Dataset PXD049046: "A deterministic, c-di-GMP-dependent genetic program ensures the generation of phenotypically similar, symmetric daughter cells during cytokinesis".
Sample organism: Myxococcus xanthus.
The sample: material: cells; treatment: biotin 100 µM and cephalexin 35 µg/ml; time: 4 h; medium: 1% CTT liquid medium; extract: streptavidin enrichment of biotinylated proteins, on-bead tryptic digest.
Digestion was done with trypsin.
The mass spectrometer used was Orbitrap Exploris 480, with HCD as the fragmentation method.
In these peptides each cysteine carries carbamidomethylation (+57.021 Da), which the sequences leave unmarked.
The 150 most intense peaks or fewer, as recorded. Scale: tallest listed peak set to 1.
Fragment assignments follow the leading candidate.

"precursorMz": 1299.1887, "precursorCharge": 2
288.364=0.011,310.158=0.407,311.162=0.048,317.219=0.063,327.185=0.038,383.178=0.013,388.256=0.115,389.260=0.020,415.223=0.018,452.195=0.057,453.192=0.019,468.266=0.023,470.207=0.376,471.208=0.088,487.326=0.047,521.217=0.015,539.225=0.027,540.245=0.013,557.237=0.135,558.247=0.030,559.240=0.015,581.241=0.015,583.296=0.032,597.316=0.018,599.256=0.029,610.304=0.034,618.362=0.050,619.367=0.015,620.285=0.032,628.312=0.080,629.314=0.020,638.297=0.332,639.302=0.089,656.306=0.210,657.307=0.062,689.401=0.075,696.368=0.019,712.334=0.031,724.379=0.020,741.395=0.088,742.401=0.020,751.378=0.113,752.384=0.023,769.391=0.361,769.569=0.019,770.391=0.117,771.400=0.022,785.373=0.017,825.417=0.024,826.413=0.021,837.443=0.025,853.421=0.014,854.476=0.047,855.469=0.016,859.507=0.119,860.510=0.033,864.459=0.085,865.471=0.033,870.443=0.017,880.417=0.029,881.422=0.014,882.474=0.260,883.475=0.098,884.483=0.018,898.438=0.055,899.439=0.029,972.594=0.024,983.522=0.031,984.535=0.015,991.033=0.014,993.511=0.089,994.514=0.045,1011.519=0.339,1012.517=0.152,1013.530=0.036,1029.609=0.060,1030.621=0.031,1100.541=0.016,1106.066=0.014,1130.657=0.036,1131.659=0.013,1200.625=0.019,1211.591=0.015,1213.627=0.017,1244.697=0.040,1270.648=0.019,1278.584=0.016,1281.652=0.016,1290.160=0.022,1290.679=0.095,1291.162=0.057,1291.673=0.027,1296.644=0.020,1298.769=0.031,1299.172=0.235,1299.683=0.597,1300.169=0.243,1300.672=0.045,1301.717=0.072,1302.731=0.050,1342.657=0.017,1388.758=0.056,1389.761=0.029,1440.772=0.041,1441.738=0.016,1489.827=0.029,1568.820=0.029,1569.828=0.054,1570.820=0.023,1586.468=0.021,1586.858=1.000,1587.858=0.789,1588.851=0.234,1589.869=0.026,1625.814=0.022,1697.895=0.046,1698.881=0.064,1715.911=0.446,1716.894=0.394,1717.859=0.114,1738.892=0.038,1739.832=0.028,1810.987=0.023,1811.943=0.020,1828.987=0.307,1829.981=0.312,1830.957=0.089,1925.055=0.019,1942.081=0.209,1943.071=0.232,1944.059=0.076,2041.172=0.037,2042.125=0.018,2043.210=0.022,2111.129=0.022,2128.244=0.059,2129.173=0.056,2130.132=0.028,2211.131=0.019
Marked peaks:
| m/z | ion |
|---|---|
| 317.22 | y3 +AVK |
| 388.26 | y4 +A |
| 487.33 | y5 +V |
| 618.36 | y6 +M |
| 689.40 | y7 +A |
| 859.51 | y9 +GL |
| 972.59 | y10 +I |
| 1029.61 | y11 +G |
| 1130.66 | y12 +T |
| 1244.70 | y13 +N |
| 1301.72 | y14 +G |
| 1388.76 | y15 +S |
| 1489.83 | y16 +T |
| 1586.86 | y17 +P |
| 1715.91 | y18 +E |
| 1828.99 | y19 +I |
| 1942.08 | y20 +I |
| 2041.17 | y21 +V |
| 470.21 | b2 +K(bio)D |
| 557.24 | b3 +S |
| 656.31 | b4 +V |
| 769.39 | b5 +I |
| 882.47 | b6 +I |
| 1011.52 | b7 +E |
| 1296.64 | b10 +PTS |
| 1625.81 | b14 |
| 1738.89 | b15 +I |
| 898.44 | b16 2+ +G |
| 1568.82 | y17-H2O |
| 1569.83 | y17-NH3 |
| 1697.90 | y18-H2O |
| 1698.88 | y18-NH3 |
| 1810.99 | y19-H2O |
| 1811.94 | y19-NH3 |
| 1925.06 | y20-NH3 |
| 2111.13 | y22-NH3 |
| 452.20 | b2-H2O |
| 539.23 | b3-H2O |
| 638.30 | b4-H2O |
| 751.38 | b5-H2O |
| 864.46 | b6-H2O |
| 993.51 | b7-H2O |
| 327.19 | a1 |
| 628.31 | a4 |
| 741.40 | a5 |
| 854.48 | a6 |
| 983.52 | a7 |
| 1290.16 | parent-H2O 2+ |
| 1290.68 | parent-NH3 2+ |
| 389.26 | y4 isotope |
| 471.21 | b2 isotope |
| 619.37 | y6 isotope |
| 629.31 | a4 isotope |
| 639.30 | b4-H2O isotope |
| 657.31 | b4 isotope |
| 742.40 | a5 isotope |
| 752.38 | b5-H2O isotope |
| 770.39 | b5 isotope |
| 771.40 | b5 2nd isotope |
| 860.51 | y9 isotope |
| 883.48 | b6 isotope |
| 884.48 | b6 2nd isotope |
| 994.51 | b7-H2O isotope |
| 1012.52 | b7 isotope |
| 1030.62 | y11 isotope |
| 1131.66 | y12 isotope |
| 1302.73 | y14 isotope |
| 1389.76 | y15 isotope |
| 1570.82 | y17-NH3 isotope |
| 1587.86 | y17 isotope |
| 1588.85 | y17 2nd isotope |
| 1829.98 | y19 isotope |
| 1943.07 | y20 isotope |
| 1944.06 | y20 2nd isotope |
Match: K(bio)DSVIIEPTSGNTGIGLAMVAAVK
Est. probability: 0.90
Mods: biotinylation on K1; Elemental formula: C113H193N29O36S2; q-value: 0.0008; Residues the ladder does not order: K1-D2, A22-K24